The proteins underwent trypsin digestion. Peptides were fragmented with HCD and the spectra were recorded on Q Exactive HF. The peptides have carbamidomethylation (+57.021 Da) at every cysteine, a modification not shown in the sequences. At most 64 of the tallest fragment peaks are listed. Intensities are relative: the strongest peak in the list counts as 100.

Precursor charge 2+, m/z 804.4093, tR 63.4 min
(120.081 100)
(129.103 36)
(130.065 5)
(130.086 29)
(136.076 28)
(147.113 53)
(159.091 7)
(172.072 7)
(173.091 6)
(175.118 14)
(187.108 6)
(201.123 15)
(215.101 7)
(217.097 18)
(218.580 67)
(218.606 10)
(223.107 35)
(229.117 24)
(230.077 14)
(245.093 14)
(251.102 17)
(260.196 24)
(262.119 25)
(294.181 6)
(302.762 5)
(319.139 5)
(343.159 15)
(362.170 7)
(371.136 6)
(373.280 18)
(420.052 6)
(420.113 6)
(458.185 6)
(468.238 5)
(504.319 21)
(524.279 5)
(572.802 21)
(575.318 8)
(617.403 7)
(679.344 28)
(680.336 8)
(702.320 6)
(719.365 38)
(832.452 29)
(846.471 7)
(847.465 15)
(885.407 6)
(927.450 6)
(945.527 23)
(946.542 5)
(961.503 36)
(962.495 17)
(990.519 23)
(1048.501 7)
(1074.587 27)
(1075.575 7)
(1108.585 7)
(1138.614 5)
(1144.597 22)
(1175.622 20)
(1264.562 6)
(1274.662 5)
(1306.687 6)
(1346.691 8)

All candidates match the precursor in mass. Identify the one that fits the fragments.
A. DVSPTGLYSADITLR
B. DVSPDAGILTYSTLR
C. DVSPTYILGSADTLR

The answer is C, DVSPTYILGSADTLR. Ion types: b and y; matched: 4 for A, 3 for B and 8 for C.

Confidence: very likely
Marked peaks: 175.12 is y1, 575.32 is y5, 719.37 is y7, 832.45 is y8, 945.53 is y9, 1108.59 is y10, 1306.69 is y12, 215.10 is b2, 187.11 is a2, 136.08 is imm(Y)